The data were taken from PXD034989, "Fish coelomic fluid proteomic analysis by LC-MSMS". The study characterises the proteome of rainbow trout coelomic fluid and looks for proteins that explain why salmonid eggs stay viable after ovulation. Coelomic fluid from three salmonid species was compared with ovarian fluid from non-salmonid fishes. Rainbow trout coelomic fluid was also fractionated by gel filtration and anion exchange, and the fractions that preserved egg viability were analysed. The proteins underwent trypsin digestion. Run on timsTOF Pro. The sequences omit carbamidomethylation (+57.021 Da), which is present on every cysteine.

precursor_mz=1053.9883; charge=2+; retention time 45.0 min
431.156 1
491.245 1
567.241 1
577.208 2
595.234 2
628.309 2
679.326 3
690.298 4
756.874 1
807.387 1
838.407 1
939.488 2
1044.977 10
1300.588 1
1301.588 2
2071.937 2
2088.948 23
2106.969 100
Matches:
#1 QSSEYLVSCNPLTHTNEK (probable)
Mods: only the fixed ones | Monoisotopic mass: 2105.9688 Da | Error: -3.2 ppm | Matched intensity: 78% | Cleavages seen: 6 of 17 | Residues whose order the peaks leave open: Q1-E4, L6-V7, S8-N10, P11-T13, T15-K18
Marked peaks:
491.245: y4
628.309: y5
939.488: y8
1300.588: y11
756.874: y13++
838.407: y14++
595.234: b5
807.387: b7
567.241: a5
1044.977: p-H2O++
2106.969: p
1301.588: y11 M+1